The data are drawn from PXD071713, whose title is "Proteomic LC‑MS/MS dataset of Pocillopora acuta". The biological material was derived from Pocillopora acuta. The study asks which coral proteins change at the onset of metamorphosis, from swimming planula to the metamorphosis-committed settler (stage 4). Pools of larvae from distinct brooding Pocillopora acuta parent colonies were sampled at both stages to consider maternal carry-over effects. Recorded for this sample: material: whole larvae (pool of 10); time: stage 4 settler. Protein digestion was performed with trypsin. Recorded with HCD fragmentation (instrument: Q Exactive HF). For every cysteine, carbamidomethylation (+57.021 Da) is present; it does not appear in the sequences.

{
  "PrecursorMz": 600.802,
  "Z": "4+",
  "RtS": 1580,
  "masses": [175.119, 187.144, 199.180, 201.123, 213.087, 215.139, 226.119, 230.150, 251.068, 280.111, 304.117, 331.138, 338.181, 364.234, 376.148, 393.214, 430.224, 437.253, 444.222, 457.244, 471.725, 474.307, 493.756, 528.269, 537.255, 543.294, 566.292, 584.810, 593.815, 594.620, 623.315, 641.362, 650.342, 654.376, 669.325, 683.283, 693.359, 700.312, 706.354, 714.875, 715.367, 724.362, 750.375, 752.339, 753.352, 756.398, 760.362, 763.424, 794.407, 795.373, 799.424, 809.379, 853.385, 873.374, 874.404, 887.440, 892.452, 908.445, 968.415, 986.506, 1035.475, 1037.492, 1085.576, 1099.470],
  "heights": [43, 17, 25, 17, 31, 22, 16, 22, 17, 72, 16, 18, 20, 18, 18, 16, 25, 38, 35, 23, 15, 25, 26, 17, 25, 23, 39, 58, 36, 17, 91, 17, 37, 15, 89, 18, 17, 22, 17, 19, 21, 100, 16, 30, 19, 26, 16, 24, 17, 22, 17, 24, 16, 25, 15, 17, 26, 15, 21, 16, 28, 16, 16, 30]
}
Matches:
1. ILHEAEGHVVTLETM[+15.9949]TGEVYR (prob. 99%)
Mods: oxidation on M15
Share of listed intensity explained: 47%
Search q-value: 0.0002
Stretches of unproven order: I1-H3, E4-E6, L12-E13, T14-M15
Identified fragments:
y1	175.119
internal-TL-CO	187.144
a2	199.180
internal-VT	201.123
internal-TL	215.139
y2	338.181
b3	364.234
y3	437.253
b8++	444.222
b9++	493.756
b10++	543.294
y4	566.292
b11-H2O++	584.810
b11++	593.815
y5	623.315
b6	693.359
y6-H2O	706.354
b13++	714.875
y6	724.362
b7	750.375
b14-H2O++	756.398
y7-H2O	853.385
b8	887.440
y8-CH4SO	908.445
b9	986.506
y9-CH4SO	1037.492
b10	1085.576